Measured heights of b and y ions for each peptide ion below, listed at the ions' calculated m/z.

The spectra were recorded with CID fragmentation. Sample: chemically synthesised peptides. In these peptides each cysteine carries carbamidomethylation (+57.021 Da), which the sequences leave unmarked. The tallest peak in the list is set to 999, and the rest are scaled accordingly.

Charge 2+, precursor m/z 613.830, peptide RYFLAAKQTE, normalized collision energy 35
249.1081 60 y2
320.1717 20 b2
324.1716 40 y6^2
377.1667 70 y3
425.7503 10 b7^2
467.2401 140 b3
489.7796 330 b8^2
505.2617 160 y4
535.7795 30 y9^2
540.3035 410 b9^2
576.2988 110 y5
580.3242 200 b4
647.3359 60 y6
651.3613 310 b5
722.3984 539 b6
760.4199 30 y7
850.4934 999 b7
907.4883 20 y8
978.5519 200 b8
1070.5516 10 y9

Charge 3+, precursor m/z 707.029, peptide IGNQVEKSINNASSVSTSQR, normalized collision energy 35
285.1557 20 b3
303.1775 30 y2
390.2096 140 y3
413.2143 20 b4
426.2145 20 y8^2
428.7298 10 b8^2
461.7331 20 y9^2
485.2718 30 b9^2
491.2572 260 y4
512.2827 20 b5
518.7545 30 y10^2
542.2933 120 b10^2
575.7760 80 y11^2
578.2892 999 y5
599.3148 90 b11^2
632.3180 70 y12^2
634.8333 350 b12^2
641.3253 40 b6
675.8340 150 y13^2
677.3577 350 y6
678.3493 250 b13^2
721.8654 60 b14^2
739.8815 30 y14^2
764.3897 450 y7
769.4203 180 b7
771.3995 270 b15^2
804.4028 20 y15^2
814.9156 70 b16^2
851.4218 879 y8
853.9370 80 y16^2
856.4523 140 b8
865.4394 60 b17^2
908.9554 40 b18^2
917.9663 10 y17^2
922.4589 130 y9
969.5364 130 b9
972.9847 40 b19^2
974.9878 30 y18^2
1003.4985 100 y19^2
1036.5018 60 y10
1083.5793 50 b10
1150.5447 30 y11
1197.6222 20 b11
1268.6593 20 b12

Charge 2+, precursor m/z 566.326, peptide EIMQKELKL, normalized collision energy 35
243.1339 230 b2
260.1969 538 y2
373.2809 615 y3
374.1744 77 b3
379.7422 307 y6^2
445.2624 615 y7^2
500.7784 999 b8^2
501.8044 615 y8^2
502.3235 384 y4
630.4185 538 y5
758.4771 538 y6
759.3705 692 b6
872.4546 538 b7
889.5176 461 y7

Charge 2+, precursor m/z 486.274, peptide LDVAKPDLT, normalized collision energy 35
229.1183 460 b2
233.1496 30 y2
264.1630 10 b5^2
312.6894 20 b6^2
322.6843 10 y6^2
328.1867 260 b3
348.1765 10 y3
370.2029 20 b7^2
372.2185 290 y7^2
399.2238 240 b4
426.7449 190 b8^2
429.7320 160 y8^2
445.2293 240 y4
527.3188 100 b5
573.3243 330 y5
624.3715 50 b6
644.3614 879 y6
739.3985 70 b7
743.4298 999 y7
852.4825 569 b8
858.4567 110 y8

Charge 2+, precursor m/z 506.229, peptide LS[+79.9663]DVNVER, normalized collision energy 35
175.1190 280 y1
281.0897 230 b2
304.1616 789 y2
308.6743 40 y5^2
396.1166 140 b3
403.2299 380 y3
449.6870 400 y7^2
495.1851 400 b4
517.2729 999 y4
609.2280 180 b5
616.3413 310 y5
708.2964 110 b6
731.3682 480 y6
837.3390 90 b7
898.3666 170 y7

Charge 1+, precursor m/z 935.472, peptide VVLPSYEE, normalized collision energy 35
440.1664 20 y3
624.2512 999 y5
659.3763 130 b6
737.3352 310 y6
788.4189 170 b7

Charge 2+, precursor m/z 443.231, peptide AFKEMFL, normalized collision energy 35
132.1019 110 y1
219.1128 260 b2
279.1703 310 y2
347.2078 30 b3
377.6833 120 b6^2
407.7120 70 y6^2
410.2108 40 y3
476.2504 30 b4
539.2534 50 y4
607.2908 280 b5
667.3484 999 y5
754.3593 829 b6
814.4167 60 y6

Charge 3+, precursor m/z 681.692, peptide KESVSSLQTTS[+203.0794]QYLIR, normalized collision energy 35
258.1448 90 b2
282.6788 10 y4^2
288.2030 999 y2
309.6583 50 b6^2
345.1768 60 b3
346.7081 30 y5^2
366.2003 70 b7^2
401.2871 500 y3
430.2296 300 b8^2
444.2453 180 b4
480.7535 490 b9^2
491.7638 509 y6^2
531.2773 569 b5
564.3504 769 y4
592.8115 200 y8^2
618.3093 260 b6
656.8408 410 y9^2
676.3330 100 b11^2
692.4090 659 y5
713.3828 100 y10^2
731.3934 380 b7
756.8989 10 y11^2
800.4149 170 y12^2
821.8940 60 b13^2
849.9491 80 y13^2
859.4520 460 b8
878.4360 480 b14^2
893.4651 659 y14^2
934.9780 320 b15^2
957.9864 140 y15^2
960.4996 290 b9
982.5204 220 y6
1061.5474 220 b10
1083.5681 10 y7
1184.6157 140 y8
1312.6743 20 y9
1351.6587 20 b11

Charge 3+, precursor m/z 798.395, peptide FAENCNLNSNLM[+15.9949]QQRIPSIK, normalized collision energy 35
279.1865 11 y5^2
347.2289 43 y3
348.1554 54 b3
357.2371 43 y6^2
421.2664 43 y7^2
444.2816 185 y4
462.1983 98 b4
485.2956 76 y8^2
557.3657 54 y5
558.8134 54 y9^2
615.3553 98 y10^2
622.2290 65 b5
672.3768 206 y11^2
713.4669 109 y6
715.8928 543 y12^2
736.2719 195 b6
772.9143 673 y13^2
829.4564 456 y14^2
841.5254 43 y7
849.3560 98 b7
886.4778 727 y15^2
918.9094 54 b15^2
963.3989 119 b8
966.4931 684 y16^2
969.5840 54 y8
975.4515 152 b16^2
1023.9778 999 b17^2
1050.4309 54 b9
1067.4939 65 b18^2
1088.0359 782 y18^2
1116.6194 43 y9
1124.0359 141 b19^2
1229.7035 22 y10
1343.7463 22 y11

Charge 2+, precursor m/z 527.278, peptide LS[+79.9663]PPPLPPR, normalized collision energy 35
175.1190 10 y1
281.0897 60 b2
338.7107 20 y6^2
369.2245 250 y3
378.1425 20 b3
387.2371 999 y7^2
470.7362 80 y8^2
579.3613 10 y5
676.4141 40 y6
685.3320 50 b6
773.4669 100 y7

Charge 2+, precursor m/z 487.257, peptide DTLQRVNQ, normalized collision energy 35
147.0764 100 y1
217.0819 100 b2
261.1194 500 y2
330.1660 90 b3
357.2007 270 b6^2
360.1878 130 y3
379.2194 470 y6^2
414.2221 70 b7^2
429.7432 999 y7^2
458.2245 130 b4
516.2889 310 y4
614.3256 190 b5
644.3475 420 y5
713.3940 829 b6
757.4315 170 y6
827.4370 440 b7